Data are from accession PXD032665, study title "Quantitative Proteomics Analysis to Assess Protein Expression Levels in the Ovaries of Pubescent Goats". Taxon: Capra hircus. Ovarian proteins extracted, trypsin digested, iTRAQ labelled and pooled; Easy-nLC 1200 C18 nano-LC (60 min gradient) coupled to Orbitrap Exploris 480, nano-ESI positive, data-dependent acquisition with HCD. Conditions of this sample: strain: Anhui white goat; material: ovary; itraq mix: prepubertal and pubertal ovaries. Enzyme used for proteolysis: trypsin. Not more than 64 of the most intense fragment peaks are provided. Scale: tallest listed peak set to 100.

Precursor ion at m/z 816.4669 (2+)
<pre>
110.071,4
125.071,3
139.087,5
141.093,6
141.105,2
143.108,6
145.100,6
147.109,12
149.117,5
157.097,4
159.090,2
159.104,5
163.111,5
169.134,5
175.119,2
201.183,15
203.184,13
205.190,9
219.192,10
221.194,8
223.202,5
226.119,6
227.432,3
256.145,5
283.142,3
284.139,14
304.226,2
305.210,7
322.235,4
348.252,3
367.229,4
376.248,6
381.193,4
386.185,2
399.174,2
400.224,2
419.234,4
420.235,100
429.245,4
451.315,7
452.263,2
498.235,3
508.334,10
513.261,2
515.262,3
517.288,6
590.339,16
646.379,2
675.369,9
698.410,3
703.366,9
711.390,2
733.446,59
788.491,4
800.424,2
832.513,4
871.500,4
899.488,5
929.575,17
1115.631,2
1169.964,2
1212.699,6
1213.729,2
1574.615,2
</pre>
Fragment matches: 451.315 [y1 +K[iTRAQ8plex]] | 508.334 [y2 +G] | 733.446 [y4 +PQ] | 367.229 [y4²⁺] | 832.513 [y5 +V] | 929.575 [y6 +P] | 1115.631 [y7 +W] | 1212.699 [y8 +P] | 420.235 [b1 +[iTRAQ8plex]-D] | 517.288 [b2 +P] | 703.366 [b3 +W] | 800.424 [b4 +P] | 899.488 [b5 +V] | 675.369 [a3] | 226.119 [int. PQ] | 284.139 [int. PW] | 159.090 [W immonium] | 305.210 [tag ion]
Best match: [iTRAQ8plex]-DPWPVPQGK[iTRAQ8plex]
Confidence in the match: very strong
Modifications: an iTRAQ 8-plex tag on the N-terminus and an iTRAQ 8-plex tag on K9 | Mass error: -6.1 ppm | Explained intensity: 55% | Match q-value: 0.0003 | Residues whose order the peaks leave open: P6-Q7